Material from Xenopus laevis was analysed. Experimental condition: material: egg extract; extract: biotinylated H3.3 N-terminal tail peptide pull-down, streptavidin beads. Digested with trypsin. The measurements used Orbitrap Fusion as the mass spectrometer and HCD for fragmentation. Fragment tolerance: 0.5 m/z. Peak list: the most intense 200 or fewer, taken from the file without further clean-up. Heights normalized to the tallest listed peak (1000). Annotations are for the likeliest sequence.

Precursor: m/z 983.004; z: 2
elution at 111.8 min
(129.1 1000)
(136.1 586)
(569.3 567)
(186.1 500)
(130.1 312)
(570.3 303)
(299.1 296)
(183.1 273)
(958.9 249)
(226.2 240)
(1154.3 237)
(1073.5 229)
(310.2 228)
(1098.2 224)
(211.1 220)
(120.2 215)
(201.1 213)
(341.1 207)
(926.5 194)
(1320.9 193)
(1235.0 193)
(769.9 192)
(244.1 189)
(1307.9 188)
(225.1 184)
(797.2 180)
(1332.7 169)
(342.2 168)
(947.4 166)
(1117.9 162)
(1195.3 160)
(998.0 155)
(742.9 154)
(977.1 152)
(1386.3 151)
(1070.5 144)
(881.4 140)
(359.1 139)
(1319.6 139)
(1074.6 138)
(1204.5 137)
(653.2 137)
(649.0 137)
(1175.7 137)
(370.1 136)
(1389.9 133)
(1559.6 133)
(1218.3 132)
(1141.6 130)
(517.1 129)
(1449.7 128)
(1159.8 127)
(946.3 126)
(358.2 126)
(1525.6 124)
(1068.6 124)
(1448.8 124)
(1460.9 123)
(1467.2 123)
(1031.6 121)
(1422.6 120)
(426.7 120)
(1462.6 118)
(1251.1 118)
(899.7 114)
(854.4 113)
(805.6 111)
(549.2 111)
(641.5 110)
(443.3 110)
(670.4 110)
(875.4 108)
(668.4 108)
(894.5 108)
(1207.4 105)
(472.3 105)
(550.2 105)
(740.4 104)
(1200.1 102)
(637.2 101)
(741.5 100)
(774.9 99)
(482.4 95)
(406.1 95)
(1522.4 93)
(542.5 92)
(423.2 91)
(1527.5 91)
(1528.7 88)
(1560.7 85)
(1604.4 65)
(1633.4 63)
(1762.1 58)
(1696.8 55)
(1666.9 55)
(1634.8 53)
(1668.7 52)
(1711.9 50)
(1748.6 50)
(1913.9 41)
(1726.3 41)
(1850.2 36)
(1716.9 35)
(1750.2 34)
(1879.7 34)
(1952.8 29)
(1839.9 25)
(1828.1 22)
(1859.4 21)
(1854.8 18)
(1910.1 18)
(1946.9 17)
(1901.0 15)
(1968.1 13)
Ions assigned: 359.1: y3; 472.3: y4; 569.3: y5; 668.4: y6; 926.5: y8; 1073.5: y9; 1204.5: y10; 1319.6: y11; 1448.8: y12; 1666.9: y14; 186.1: b2; 299.1: b3; 370.1: b4; 129.1: y1-H2O; 1762.1: y15-H2O; 875.4: b8-NH3; 1074.6: y9 iso1; 1449.7: y12 iso1
Likeliest peptide: ANIAFEDMFEEVPIVIK - 99%
PTMs: none
Molecular formula: C91H141N19O27S
Matched intensity: 25%
From protein: Eukaryotic translation initiation factor 3 subunit H (EIF3H, A0A974CPR7)